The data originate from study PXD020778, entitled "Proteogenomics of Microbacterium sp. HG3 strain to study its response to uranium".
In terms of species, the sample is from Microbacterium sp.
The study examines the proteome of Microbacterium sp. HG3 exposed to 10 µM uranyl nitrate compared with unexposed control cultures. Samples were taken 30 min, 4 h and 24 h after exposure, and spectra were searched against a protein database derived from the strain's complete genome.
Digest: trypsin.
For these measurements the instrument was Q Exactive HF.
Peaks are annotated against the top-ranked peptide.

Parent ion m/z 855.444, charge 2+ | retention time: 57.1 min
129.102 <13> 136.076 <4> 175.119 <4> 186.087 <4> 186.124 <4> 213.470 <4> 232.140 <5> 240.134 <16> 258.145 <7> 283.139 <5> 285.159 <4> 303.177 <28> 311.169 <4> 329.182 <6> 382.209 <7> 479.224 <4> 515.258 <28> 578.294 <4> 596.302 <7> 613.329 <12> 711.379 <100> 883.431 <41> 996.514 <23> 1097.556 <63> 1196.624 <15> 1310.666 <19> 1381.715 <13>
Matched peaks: 175.119 = y1 | 232.140 = y2 | 303.177 = y3 | 515.258 = y5 | 711.379 = y7 | 883.431 = y9 | 996.514 = y10 | 1097.556 = y11 | 1196.624 = y12 | 1310.666 = y13 | 1381.715 = y14 | 258.145 = b3 | 329.182 = b4 | 613.329 = b7 | 240.134 = b3-H2O | 311.169 = b4-H2O | 382.209 = b5-H2O | 596.302 = b7-NH3 | 186.087 = internal AN
Best match: GTVAANVTLGDPVPDAGR [confident, 99%]
Matched intensity: 91%
Backbone bonds with an ion: 12 of 17
Neutral mass: 1708.873 Da